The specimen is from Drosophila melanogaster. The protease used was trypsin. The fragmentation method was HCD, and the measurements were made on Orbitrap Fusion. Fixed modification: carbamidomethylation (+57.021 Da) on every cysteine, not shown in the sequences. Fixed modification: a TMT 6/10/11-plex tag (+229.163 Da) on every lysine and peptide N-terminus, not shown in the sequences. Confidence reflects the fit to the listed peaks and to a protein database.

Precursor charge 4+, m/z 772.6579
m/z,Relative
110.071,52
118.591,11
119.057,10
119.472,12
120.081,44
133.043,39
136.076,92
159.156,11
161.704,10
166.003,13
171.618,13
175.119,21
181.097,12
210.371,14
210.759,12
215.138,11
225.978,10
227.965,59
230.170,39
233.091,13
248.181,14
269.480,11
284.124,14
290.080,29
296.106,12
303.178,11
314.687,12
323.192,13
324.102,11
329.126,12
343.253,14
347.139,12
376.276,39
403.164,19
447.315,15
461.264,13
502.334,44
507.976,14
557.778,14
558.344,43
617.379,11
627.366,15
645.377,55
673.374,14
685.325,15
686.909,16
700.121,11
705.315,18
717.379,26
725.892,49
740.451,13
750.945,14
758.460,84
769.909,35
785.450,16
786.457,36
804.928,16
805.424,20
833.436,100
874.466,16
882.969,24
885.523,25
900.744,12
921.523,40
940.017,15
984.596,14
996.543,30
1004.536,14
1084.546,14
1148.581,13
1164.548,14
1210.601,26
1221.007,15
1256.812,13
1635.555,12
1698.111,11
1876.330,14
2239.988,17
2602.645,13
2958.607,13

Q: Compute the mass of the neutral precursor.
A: 3086.602 Da, the result of (m/z minus 1.00728) times 4.

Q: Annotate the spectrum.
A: 175.119 is y1 +R | 502.334 is y4 +IIT | 785.450 is y7 +PAD | 996.543 is y9 +PN | 725.892 is y13 2+ | 804.928 is y15 2+ +AS | 833.436 is y16 2+ +G | 882.969 is y17 2+ +V | 558.344 is b3 +SLQ | 645.377 is b4 +S | 758.460 is b5 +L | 921.523 is b6 +Y | 1210.601 is b8 +CE | 717.379 is y13-NH3 2+ | 627.366 is b4-H2O | 740.451 is b5-H2O | 617.379 is a4 | 284.124 is int PAD | 403.164 is int CEL | 133.043 is immonium C(cam) | 136.076 is immonium Y | 230.170 is whole tag | 805.424 is y15 2+ 13C

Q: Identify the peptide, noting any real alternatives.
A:
1. SLQSLYCELVGASPSNRPNPADIITR (99%)